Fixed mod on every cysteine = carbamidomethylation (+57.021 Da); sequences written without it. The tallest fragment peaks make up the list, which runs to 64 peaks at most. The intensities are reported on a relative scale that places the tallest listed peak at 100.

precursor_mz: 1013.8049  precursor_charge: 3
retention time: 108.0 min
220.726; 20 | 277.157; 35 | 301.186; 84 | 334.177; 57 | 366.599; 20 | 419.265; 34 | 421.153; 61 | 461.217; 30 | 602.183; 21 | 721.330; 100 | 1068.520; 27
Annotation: [(301.186, "y3+ +PGK"), (461.217, "y4+ +C"), (721.330, "y6+ +PY"), (1068.520, "y9+ +FSL"), (277.157, "b2+ +YL"), (334.177, "b3+ +G"), (421.153, "internal PYC")]
Sequence: YLGIQGDKEYCITSDDLFSLPYCPGK (0.60); or something unlisted (0.40)

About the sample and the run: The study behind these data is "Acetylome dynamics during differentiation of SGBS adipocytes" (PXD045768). Sample: Homo sapiens. Conditions of this sample: strain: SGBS; material: differentiating adipocytes (cells); treatment: adipogenic differentiation; extract: acetyl-lysine immunoaffinity enriched peptides. The peptides come from proteins digested with trypsin. Measurements were performed with Q Exactive HF as the instrument.